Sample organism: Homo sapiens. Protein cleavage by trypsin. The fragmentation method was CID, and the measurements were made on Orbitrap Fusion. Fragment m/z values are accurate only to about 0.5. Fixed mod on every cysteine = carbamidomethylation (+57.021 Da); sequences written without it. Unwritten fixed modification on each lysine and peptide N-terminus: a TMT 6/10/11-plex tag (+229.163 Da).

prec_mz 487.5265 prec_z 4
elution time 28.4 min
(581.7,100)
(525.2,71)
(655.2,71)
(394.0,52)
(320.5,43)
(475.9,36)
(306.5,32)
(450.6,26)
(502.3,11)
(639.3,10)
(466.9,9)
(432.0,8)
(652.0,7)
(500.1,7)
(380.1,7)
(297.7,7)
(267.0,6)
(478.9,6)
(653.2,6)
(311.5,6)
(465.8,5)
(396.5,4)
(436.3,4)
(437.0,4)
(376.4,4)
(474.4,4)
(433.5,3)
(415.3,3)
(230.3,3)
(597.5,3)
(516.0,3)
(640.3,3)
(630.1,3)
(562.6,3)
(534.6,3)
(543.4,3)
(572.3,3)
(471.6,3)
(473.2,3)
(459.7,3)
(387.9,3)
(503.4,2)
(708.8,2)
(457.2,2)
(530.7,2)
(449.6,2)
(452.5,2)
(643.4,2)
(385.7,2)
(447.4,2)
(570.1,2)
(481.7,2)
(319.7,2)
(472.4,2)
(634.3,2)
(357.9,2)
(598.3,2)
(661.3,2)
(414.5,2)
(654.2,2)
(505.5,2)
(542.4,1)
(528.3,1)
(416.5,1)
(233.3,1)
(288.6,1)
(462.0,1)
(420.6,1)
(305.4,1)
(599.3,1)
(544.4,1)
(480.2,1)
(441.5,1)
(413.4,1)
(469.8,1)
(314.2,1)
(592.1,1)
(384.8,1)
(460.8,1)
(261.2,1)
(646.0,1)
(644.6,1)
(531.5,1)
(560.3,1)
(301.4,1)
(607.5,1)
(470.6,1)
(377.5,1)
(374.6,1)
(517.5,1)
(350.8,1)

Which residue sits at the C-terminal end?
Residue: lysine (K).

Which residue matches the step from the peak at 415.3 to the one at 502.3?
A gap of 87.0 fits serine (S), residue mass 87.0.

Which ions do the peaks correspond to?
[(376.4, "y1+"), (525.2, "y8++"), (581.7, "y9++"), (655.2, "y10++"), (415.3, "b2+"), (502.3, "b3+"), (639.3, "b4+"), (320.5, "b4++"), (394.0, "b5++"), (450.6, "b6++"), (377.5, "y1+ iso1"), (503.4, "b3+ iso1"), (640.3, "b4+ iso1")]

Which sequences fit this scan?
ANSHFLVSAGSDRK
Confidence: 0.99
Not ruled out: none

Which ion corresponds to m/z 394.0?
The peak at m/z 394.0 is the ion b5++, which here means the first 5 residues (ANSHF), charge 2+.

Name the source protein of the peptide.
General transcription factor 3C polypeptide 2 (GTF3C2, Q8WUA4), residues 624 to 637.